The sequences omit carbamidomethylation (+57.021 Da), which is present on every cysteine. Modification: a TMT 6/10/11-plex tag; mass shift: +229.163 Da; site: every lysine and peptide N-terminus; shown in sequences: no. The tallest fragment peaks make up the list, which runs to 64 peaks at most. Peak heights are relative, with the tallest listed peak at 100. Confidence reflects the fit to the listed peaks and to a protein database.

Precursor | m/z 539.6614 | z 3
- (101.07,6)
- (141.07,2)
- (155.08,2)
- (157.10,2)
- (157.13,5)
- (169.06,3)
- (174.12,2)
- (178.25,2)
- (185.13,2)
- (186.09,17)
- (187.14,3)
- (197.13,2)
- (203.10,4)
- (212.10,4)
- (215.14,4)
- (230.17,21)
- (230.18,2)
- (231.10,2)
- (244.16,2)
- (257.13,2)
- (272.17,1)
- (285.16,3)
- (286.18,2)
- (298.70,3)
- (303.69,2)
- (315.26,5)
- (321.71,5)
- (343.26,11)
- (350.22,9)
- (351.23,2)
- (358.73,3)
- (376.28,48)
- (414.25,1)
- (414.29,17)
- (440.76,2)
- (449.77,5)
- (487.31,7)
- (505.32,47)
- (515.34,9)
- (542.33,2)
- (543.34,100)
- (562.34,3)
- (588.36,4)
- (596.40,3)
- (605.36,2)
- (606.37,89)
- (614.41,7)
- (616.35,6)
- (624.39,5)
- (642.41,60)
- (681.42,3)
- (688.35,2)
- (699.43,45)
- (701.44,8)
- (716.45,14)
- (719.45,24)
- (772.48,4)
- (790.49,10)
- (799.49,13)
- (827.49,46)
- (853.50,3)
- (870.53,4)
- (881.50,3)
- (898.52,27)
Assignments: 101.07 [imm Q], 157.10 [int(VG)], 157.13 [int(AL-CO)], 185.13 [int(AL)], 186.09 [int(GQ)], 187.14 [int(LT-CO)], 197.13 [int(LT-H2O)], 203.10 [int(TE-CO)], 215.14 [int(LT)], 230.17 [tag ion], 231.10 [int(TE)], 244.16 [y2-H2O²⁺], 257.13 [int(GQA)], 285.16 [int(VGQ)], 286.18 [int(ALT)], 303.69 [y3²⁺], 315.26 [a1], 343.26 [b1], 351.23 [y4-H2O²⁺], 376.28 [y1], 414.29 [b2], 487.31 [y2-H2O], 505.32 [y2], 515.34 [a3], 543.34 [b3], 588.36 [y3-H2O], 606.37 [y3], 614.41 [a4], 624.39 [b4-H2O], 642.41 [b4], 681.42 [b5-H2O], 699.43 [b5], 701.44 [y4-H2O], 719.45 [y4], 772.48 [y5-H2O], 790.49 [y5], 799.49 [a6], 827.49 [b6], 870.53 [a7], 881.50 [b7-NH3], 898.52 [b7]
Candidates:
#1 LAEVGQALTEK	99%
PTMs: only the fixed ones; Chemical formula: C66[13C]8H127N15[15N]2O22; Explained intensity: 89%; Bond coverage: 10 of 10; Source protein: Methyl-accepting chemotaxis sensory transducer (Dhaf_1521, B8FP48); Position in protein: 140-150; Precursor neutral mass: 1615.962 Da

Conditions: This one is from Desulfitobacterium hafniense DCB-2. Sample details: strain: DCB-2; material: cells; extract: OFF-Gel peptide fraction; fraction: 02. Cleaved with trypsin. The instrument was Orbitrap Fusion Lumos, and the fragmentation method was HCD.